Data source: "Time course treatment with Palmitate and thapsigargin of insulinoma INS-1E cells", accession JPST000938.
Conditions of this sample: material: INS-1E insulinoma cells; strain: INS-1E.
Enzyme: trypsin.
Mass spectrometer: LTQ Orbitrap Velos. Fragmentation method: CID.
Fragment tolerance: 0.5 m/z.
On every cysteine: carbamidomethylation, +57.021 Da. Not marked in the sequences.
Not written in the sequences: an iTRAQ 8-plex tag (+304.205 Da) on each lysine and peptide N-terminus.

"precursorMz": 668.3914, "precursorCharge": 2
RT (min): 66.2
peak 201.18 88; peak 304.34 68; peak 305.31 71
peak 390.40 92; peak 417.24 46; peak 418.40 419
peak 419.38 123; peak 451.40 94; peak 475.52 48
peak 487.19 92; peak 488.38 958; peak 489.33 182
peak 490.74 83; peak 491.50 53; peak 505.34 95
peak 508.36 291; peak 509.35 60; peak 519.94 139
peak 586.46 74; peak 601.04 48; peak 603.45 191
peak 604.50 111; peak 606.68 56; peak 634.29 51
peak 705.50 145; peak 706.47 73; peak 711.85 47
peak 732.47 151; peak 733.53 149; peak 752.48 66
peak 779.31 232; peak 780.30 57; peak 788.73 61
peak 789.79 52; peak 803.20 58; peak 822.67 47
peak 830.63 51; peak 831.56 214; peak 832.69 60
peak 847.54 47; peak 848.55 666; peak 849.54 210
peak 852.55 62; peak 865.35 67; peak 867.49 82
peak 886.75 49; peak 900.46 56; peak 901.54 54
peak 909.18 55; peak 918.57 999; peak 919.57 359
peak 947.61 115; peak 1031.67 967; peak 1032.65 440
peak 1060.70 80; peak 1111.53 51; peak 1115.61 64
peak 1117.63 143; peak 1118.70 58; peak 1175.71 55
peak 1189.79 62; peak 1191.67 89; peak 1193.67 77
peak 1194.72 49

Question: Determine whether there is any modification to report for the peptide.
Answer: No, none.

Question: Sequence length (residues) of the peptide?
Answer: 9 residues in total.

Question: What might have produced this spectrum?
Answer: LSVEDVLTR
ID confidence: 0.99

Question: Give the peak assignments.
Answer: a1 at 390.40, b1 at 418.40, b1 isotope at 419.38, y4 at 488.38, y4 isotope at 489.33, b2 at 505.34, y5 at 603.45, b3 at 604.50, a4 at 705.50, y6 at 732.47, b4 at 733.53, b5-H2O at 830.63, y7 at 831.56, y7 isotope at 832.69, b5 at 848.55, b5 isotope at 849.54, y8 at 918.57, y8 isotope at 919.57, b6 at 947.61, b7 at 1060.70

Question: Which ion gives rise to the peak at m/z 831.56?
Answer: The annotation at m/z 831.56 is y7, which stands for the last 7 residues (VEDVLTR), charge 1+.